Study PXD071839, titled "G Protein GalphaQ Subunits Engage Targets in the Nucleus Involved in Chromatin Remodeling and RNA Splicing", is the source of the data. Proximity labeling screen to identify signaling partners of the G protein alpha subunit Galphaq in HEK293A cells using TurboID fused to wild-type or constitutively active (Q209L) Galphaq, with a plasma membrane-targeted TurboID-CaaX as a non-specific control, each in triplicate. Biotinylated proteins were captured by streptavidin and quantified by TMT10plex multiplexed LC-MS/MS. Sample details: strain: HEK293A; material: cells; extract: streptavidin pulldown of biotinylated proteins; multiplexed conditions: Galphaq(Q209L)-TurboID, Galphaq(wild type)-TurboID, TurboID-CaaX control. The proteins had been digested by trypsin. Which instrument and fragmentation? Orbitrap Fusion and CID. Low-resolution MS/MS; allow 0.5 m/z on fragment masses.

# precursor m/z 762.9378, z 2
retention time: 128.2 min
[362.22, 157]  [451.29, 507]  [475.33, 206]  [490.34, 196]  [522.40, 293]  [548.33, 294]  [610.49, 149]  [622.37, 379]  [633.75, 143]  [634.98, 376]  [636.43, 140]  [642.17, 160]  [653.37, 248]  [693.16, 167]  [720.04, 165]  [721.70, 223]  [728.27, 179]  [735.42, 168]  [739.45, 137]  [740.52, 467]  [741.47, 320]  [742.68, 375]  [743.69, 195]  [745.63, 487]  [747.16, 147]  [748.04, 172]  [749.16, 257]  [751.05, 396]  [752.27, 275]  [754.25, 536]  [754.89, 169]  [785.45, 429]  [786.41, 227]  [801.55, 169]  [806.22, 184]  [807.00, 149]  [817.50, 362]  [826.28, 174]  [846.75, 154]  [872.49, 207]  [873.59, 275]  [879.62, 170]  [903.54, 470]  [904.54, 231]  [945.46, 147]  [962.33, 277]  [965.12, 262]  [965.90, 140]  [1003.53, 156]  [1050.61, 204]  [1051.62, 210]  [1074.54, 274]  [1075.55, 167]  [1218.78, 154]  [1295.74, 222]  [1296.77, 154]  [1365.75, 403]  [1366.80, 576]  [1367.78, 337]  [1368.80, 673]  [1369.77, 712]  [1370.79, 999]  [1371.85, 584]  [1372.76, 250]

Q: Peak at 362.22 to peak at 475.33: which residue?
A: Delta = 113.11; match: leucine or isoleucine (L/I) (residue mass 113.08).

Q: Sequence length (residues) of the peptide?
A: It contains 8 residues.

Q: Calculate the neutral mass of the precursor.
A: 1523.861 Da, found by subtracting 1.00728 from the m/z and multiplying the difference by 2.

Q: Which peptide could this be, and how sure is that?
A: {"(+304.21)-GLFYSMAK(+304.21)": 0.99}

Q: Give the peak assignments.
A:
mz,ion
451.29,y1
522.40,y2
653.37,y3
740.52,y4
903.54,y5
1050.61,y6
362.22,b1
475.33,b2
622.37,b3
785.45,b4
872.49,b5
1003.53,b6
1074.54,b7
754.25,p-H2O^2+
786.41,b4 13C
904.54,y5 13C
1075.55,b7 13C

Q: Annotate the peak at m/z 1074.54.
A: m/z 1074.54 is assigned as b7, that is, the first 7 residues (GLFYSMA), charge 1+.

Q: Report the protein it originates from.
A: Multidrug resistance-associated protein 1 (ABCC1, P33527), residues 1519 to 1526.

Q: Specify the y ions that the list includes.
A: y1, y2, y3, y4, y5 and y6.

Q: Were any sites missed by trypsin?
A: The peptide contains none.